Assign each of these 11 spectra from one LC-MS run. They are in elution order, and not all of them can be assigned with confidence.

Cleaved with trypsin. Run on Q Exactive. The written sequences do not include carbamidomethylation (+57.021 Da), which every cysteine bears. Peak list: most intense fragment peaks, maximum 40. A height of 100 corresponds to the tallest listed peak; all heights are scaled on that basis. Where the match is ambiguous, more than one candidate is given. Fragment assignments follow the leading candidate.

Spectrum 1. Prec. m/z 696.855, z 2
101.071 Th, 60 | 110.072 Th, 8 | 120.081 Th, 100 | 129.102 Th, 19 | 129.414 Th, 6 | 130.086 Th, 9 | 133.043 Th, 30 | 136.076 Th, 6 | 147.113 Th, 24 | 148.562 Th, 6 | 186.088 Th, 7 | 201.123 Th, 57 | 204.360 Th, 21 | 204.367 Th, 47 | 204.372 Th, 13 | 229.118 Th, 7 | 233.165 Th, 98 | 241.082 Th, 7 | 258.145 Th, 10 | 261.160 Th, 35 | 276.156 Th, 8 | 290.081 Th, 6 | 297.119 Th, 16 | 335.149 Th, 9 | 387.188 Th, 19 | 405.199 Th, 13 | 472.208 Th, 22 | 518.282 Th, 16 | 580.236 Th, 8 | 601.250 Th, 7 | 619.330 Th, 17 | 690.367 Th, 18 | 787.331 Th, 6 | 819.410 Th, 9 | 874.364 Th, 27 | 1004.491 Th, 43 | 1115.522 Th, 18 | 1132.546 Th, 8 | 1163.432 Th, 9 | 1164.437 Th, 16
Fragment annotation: 147.113: y1 +K, 276.156: y2 +E, 405.199: y3 +E, 518.282: y4 +I, 619.330: y5 +T, 690.367: y6 +A, 819.410: y7 +E, 1004.491: y9 +GQ, 1132.546: y10 +Q, 261.160: b2 +FL, 129.102: y1-H2O, 130.086: y1-NH3, 258.145: y2-H2O, 387.188: y3-H2O, 1115.522: y10-NH3, 233.165: a2, 186.088: internal-QG, 101.071: imm. Q, 120.081: imm. F
Match: FLQGQEATIEEK
Certainty: secure
Formula: C61H97N15O22; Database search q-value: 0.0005; Precursor neutral mass: 1391.695 Da

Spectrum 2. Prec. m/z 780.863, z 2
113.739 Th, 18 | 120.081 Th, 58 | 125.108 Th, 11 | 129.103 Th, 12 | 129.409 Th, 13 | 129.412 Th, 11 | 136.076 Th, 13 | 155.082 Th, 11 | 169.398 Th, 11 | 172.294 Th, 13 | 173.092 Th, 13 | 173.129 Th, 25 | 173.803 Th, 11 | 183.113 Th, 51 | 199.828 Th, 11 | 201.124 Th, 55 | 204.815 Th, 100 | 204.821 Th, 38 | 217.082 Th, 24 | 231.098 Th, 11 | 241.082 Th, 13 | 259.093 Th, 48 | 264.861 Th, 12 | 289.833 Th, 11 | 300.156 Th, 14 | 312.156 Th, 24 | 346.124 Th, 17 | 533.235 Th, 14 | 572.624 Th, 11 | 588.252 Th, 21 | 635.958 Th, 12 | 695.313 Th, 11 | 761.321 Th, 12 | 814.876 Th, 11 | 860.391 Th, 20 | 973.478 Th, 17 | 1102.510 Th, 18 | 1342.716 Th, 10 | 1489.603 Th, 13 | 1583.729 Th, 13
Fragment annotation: 533.235: y4, 761.321: y6 +NN, 860.391: y7 +V, 973.478: y8 +I, 1102.510: y9 +E, 201.124: b2 +LS, 588.252: b5 +EEE, 183.113: b2-H2O, 312.156: b3-H2O, 173.129: a2, 346.124: internal-SEE, 120.081: imm. F
Match: LSEEEIVNNHETF
Certainty: secure
Formula: C67H101N17O26; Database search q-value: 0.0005; Precursor neutral mass: 1559.711 Da

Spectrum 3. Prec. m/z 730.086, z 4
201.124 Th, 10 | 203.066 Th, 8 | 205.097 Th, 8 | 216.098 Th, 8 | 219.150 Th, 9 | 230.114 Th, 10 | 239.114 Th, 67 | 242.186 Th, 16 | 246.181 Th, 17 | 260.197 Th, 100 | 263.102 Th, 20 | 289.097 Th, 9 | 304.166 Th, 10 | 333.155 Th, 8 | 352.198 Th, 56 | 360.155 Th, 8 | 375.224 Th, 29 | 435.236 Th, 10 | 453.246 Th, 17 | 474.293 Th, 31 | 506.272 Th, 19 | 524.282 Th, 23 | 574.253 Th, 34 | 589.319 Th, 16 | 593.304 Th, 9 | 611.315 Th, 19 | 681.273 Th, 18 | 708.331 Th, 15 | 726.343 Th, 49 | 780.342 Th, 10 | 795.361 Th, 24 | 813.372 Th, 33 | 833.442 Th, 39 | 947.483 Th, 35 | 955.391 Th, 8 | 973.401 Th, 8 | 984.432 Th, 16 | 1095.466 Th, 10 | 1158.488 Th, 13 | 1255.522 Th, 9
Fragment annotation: 260.197: y2 +IK, 375.224: y3 +D, 474.293: y4 +V, 589.319: y5 +D, 833.442: y7 +PF, 947.483: y8 +N, 239.114: b2 +TH, 352.198: b3 +L, 453.246: b4 +T, 524.282: b5 +A, 611.315: b6 +S, 726.343: b7 +D, 813.372: b8 +S, 973.401: b9 +C, 1158.488: b11 +QG, 242.186: y2-H2O, 435.236: b4-H2O, 506.272: b5-H2O, 593.304: b6-H2O, 708.331: b7-H2O, 795.361: b8-H2O, 955.391: b9-H2O, 203.066: internal-SD, 205.097: internal-GF, 263.102: internal-FD, 289.097: internal-CQ, 304.166: internal-GFV, 333.155: internal-QGF, 360.155: internal-PFD, 574.253: internal-PFDVD
Match: THLTASDSCQGFVAGN[+0.9840]HWNPFDVDIK
Certainty: probable
Formula: C128H185N35O42S; Precursor neutral mass: 2916.315 Da

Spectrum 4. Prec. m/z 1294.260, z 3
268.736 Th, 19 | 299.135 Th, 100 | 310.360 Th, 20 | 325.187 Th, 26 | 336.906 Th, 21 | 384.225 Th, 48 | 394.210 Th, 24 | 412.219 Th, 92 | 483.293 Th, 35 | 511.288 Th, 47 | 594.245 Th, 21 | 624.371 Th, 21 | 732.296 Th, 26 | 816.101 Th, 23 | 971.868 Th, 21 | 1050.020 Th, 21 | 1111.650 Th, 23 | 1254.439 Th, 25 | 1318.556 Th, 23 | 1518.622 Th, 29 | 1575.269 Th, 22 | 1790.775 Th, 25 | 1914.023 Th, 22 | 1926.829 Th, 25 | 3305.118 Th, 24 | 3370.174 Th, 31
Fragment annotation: 1518.622: y13, 1926.829: y17, 299.135: b3 +SPN, 412.219: b4 +I, 511.288: b5 +V, 624.371: b6 +L, 394.210: b4-H2O, 384.225: a4, 483.293: a5, 325.187: internal-PNI
Match: SPNIVLADSDLDYAVEYSHSALFFNQGQCCSAGSR at M+2
Certainty: uncertain
Precursor neutral mass: 3879.758 Da (M+2 peak)

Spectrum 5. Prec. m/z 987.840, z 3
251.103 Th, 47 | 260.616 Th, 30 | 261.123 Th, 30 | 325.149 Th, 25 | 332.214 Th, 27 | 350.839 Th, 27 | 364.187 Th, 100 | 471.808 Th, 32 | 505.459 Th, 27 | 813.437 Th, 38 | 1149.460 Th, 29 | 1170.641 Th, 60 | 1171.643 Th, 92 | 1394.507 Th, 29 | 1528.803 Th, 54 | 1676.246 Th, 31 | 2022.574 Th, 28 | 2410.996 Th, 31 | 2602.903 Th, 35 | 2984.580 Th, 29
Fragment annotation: 813.437: y7, 1170.641: y10 +PFL, 1528.803: y13 +PNF, 251.103: b2 +SY, 364.187: b3 +L
Match: SYLVN[+0.9840]GNIYPVPDPNFPFLGVHFTPR
Certainty: outside chance
Runners-up: SYLVNGNIYPVPDPNFPFLGVHFTPR at M+1 (outside chance); SYLVNGN[+0.9840]IYPVPDPNFPFLGVHFTPR (outside chance)
Deamidation and a 13C precursor both add about 1 Da.
Precursor neutral mass: 2960.498 Da

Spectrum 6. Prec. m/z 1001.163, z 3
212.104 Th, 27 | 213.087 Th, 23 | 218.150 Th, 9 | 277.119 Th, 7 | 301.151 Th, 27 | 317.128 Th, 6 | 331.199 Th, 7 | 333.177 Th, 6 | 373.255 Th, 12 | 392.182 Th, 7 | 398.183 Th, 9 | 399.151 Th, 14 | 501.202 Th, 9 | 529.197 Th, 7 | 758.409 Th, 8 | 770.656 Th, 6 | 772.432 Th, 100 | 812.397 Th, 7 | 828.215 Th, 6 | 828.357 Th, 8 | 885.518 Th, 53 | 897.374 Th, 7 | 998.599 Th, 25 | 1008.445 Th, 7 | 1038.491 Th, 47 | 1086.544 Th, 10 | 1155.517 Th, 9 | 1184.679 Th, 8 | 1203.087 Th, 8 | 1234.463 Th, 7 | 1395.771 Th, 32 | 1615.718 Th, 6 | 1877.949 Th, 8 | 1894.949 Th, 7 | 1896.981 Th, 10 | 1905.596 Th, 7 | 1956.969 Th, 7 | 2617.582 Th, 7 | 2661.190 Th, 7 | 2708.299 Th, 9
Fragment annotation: 373.255: y3 +VVR, 772.432: y7, 885.518: y8 +I, 998.599: y9 +L, 1184.679: y10 +W, 1395.771: y12 +PN, 1894.949: y17, 301.151: b3 +NSV, 1008.445: b9, 1877.949: y17-NH3, 212.104: internal-PN, 213.087: internal-PN[+0.9840], 317.128: internal-MNA, 392.182: internal-VEY, 398.183: internal-PNW, 399.151: internal-PN[+0.9840]GE
Match: NSVVEYMNAVPN[+0.9840]GETPNWLIGNLDVVR
Certainty: probable
Formula: C132H205N35O43S; Precursor neutral mass: 3000.467 Da

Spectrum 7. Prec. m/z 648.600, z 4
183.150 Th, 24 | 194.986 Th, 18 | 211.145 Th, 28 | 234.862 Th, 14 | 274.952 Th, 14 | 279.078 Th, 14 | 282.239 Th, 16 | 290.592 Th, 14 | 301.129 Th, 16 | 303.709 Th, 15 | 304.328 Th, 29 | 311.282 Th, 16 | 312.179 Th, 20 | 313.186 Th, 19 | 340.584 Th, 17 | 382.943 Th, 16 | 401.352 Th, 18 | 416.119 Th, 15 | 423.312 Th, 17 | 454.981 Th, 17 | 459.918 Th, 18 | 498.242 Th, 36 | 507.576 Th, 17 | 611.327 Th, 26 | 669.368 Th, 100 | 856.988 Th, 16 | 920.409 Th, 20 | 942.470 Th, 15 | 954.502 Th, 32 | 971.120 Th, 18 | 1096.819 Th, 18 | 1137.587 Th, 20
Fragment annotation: 312.179: y2 +HR, 498.242: y4 +GE, 611.327: y5 +L, 954.502: y8 +TEL, 669.368: b6, 313.186: internal-AQI
Match: QREIAALEAQIYHLTELLGEHR at M+1
Certainty: uncertain
Precursor neutral mass: 2590.371 Da (M+1 peak)

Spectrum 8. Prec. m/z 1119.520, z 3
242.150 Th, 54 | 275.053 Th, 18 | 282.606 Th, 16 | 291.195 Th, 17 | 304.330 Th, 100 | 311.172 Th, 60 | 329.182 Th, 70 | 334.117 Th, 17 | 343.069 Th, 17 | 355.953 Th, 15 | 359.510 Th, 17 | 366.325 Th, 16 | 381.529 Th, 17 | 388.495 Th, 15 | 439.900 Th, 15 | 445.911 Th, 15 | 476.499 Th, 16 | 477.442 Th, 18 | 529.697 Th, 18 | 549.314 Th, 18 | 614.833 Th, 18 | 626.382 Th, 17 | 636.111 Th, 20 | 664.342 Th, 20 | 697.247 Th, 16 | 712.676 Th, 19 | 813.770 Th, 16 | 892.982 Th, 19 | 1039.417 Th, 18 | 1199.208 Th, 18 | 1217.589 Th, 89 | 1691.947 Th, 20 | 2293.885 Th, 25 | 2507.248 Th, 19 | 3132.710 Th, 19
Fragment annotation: 549.314: y4, 664.342: y5 +D, 1217.589: y10, 242.150: b2 +LQ, 329.182: b3 +S, 311.172: b3-H2O
Match: LQSMPFTTWYTDMHGDLLPINNDDNFLR at M+2
Certainty: uncertain
Precursor neutral mass: 3355.538 Da (M+2 peak)

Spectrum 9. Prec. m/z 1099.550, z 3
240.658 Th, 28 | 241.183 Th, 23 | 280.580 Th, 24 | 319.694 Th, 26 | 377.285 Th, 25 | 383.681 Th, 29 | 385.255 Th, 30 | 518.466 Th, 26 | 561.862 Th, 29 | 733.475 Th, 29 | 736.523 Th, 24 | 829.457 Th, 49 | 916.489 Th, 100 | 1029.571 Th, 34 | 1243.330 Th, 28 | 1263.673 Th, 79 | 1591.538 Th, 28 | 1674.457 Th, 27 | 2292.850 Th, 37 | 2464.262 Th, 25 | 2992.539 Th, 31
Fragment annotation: 385.255: y3 +PLR, 829.457: y7, 916.489: y8 +S, 1029.571: y9 +L, 1263.673: y11 +YA
Match: EACAEATRPLMNSVESLTAYALSPEFAPLR at M+2
Certainty: uncertain
Precursor neutral mass: 3295.628 Da (M+2 peak)

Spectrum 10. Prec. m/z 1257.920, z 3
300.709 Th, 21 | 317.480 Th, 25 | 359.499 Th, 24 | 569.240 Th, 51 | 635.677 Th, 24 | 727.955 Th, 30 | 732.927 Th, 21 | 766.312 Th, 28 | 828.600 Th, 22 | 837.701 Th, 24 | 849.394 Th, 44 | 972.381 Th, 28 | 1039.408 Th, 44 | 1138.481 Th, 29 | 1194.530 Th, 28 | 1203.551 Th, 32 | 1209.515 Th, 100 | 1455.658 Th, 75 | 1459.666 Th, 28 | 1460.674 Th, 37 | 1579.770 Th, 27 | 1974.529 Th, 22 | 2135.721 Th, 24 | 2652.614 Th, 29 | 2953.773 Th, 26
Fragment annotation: 766.312: y5, 1039.408: y8 +GTD, 1138.481: y9 +V, 1209.515: y10 +A, 1455.658: y12 +FV, 1194.530: b12
Match: MDVPPGAPCPTAPEQPNCLVALFVAVGTDYHCMR at M+1
Certainty: uncertain
Precursor neutral mass: 3770.738 Da (M+1 peak)

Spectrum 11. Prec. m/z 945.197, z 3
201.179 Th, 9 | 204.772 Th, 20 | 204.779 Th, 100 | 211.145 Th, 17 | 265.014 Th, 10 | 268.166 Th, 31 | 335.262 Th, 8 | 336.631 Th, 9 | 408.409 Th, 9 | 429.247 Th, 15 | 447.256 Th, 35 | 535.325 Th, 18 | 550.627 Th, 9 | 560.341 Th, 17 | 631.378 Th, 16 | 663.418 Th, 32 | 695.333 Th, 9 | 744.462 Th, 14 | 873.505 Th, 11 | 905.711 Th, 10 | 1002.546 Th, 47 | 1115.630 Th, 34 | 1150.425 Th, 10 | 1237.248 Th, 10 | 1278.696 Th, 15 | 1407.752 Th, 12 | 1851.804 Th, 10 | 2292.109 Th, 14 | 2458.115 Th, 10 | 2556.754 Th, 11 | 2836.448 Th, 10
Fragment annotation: 447.256: y4, 560.341: y5 +I, 631.378: y6 +A, 744.462: y7 +I, 873.505: y8 +E, 1002.546: y9 +E, 1115.630: y10 +L, 1278.696: y11 +Y, 211.145: b2 +PL, 268.166: b3 +G, 535.325: b6 +PGL, 663.418: b7 +K, 429.247: y4-H2O
Match: PLGPGLKPPLENTLQYLEEIAIQTAK
Certainty: probable
Formula: C130H213N31O39; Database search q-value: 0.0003; Precursor neutral mass: 2832.569 Da